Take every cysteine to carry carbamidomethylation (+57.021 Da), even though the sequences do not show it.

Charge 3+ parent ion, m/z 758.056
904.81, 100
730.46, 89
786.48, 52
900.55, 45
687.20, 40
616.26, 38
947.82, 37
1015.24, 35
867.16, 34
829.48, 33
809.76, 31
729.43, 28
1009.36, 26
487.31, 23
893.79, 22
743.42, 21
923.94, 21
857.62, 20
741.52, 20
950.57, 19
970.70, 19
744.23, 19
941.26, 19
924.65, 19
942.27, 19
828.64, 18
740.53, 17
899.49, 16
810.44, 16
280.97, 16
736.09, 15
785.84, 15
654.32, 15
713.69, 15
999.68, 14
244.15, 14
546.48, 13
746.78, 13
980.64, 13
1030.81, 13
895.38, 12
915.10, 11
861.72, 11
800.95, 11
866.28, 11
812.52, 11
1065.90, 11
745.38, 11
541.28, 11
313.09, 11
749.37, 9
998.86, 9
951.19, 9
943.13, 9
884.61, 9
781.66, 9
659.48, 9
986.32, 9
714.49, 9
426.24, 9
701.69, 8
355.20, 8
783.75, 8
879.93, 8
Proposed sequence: [Carbamyl]-VIGIDLGTTNSCVAVLEGGEPK (more likely than not)
Neutral mass: 2271.146 Da
Peak annotations:
- 244.15: y2 +PK
- 487.31: y5 +GGE
- 616.26: y6 +E
- 729.43: y7 +L
- 828.64: y8 +V
- 899.49: y9 +A
- 781.66: y15++
- 809.76: y16++ +G
- 923.94: y18++ +DL
- 1009.36: y20++ +GI
- 1065.90: y21++ +I
- 313.09: b3 +[Carbamyl]-VIG
- 426.24: b4 +I
- 541.28: b5 +D
- 654.32: b6 +L
- 812.52: b8 +GT
- 687.20: b13++
- 893.79: b17++
- 950.57: b19++ +GG
- 1015.24: b20++ +E
- 355.20: y3-H2O
- 980.64: y19++ or y10-H2O

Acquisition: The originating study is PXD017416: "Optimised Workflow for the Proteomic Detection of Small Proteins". The sample was obtained from Bacillus subtilis subsp. subtilis str. 168. Experimental condition: strain: 168 trp+; material: cells; extract: Lys-C digest; method: LTQ Orbitrap Elite, CID. Fragmentation technique: CID. Fragment tolerance: 0.5 m/z.